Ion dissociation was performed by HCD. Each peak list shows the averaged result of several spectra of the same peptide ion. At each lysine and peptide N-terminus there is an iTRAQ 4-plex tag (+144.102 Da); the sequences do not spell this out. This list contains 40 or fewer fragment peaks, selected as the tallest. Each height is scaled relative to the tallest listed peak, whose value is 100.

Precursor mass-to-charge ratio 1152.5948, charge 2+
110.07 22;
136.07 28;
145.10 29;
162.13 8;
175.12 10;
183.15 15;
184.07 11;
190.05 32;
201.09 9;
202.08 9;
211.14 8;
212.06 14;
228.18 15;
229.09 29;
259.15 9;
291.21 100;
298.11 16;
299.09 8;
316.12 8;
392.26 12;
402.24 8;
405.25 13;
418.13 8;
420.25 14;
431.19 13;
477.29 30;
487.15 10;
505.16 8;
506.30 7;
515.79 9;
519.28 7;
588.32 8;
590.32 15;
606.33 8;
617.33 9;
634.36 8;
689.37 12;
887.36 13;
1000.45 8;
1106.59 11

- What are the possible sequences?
  NGDNNNNIVVPFIDQNTK (confidence 0.99)

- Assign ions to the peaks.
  [(145.10, "whole tag"), (259.15, "b1"), (291.21, "y1"), (392.26, "y2"), (431.19, "b3"), (506.30, "y3"), (617.33, "y4-NH3"), (634.36, "y4"), (887.36, "b7"), (1000.45, "b8"), (1106.59, "y8")]

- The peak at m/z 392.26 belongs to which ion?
  The ion y2 accounts for m/z 392.26: the last 2 residues (TK), charge 1+.